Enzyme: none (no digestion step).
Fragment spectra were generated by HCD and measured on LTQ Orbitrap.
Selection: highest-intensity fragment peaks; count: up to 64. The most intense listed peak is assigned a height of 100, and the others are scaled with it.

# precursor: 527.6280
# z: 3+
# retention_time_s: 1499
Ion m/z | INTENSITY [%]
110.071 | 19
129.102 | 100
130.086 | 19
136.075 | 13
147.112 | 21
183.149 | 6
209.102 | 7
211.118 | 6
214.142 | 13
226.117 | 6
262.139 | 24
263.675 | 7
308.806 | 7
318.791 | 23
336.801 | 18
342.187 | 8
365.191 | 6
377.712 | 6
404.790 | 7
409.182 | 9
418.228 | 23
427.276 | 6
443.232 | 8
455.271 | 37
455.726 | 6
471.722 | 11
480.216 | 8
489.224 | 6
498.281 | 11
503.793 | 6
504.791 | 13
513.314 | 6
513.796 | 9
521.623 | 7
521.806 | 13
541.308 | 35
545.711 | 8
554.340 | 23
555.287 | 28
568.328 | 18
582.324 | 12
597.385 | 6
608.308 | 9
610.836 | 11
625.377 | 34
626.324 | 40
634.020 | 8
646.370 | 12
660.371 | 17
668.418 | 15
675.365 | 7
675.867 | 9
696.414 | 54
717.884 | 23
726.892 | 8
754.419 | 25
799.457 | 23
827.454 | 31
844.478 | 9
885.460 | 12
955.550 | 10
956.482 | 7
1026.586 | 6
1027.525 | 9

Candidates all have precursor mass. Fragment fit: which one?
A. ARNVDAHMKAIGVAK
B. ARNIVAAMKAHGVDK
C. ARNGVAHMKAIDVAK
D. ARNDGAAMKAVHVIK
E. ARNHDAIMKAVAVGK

Option B. How many b and y ions match? 3 for A, 23 for B, 4 for C, 3 for D and 3 for E.

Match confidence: almost certain, 99%
Peak labels: 129.102 is y1-H2O | 696.414 is b7 | 626.324 is y6 | 455.271 is b4 | 625.377 is b6 | 827.454 is b8 | 555.287 is y5 | 754.419 is y7 | 262.139 is y2 | 799.457 is a8 | 554.340 is b5 | 717.884 is b14++ | 418.228 is y4 | 147.112 is y1 | 110.071 is Imm-H | 130.086 is y1-NH3 | 660.371 is b13++ | 668.418 is a7 | 504.791 is b10-H2O++ | 582.324 is b11++ | 885.460 is y8 | 610.836 is b12++ | 955.550 is b9 | 513.796 is b10++ | 1027.525 is y10 | 409.182 is internal-HGVD | 608.308 is y6-H2O | 443.232 is y8++ | 342.187 is b3 | 209.102 is internal-AH | 521.623 is prec-H2O+++ | 1026.586 is b10 | 365.191 is internal-AHGV | 211.118 is b2-NH3 | 427.276 is a4 | 597.385 is a6 | 377.712 is y7++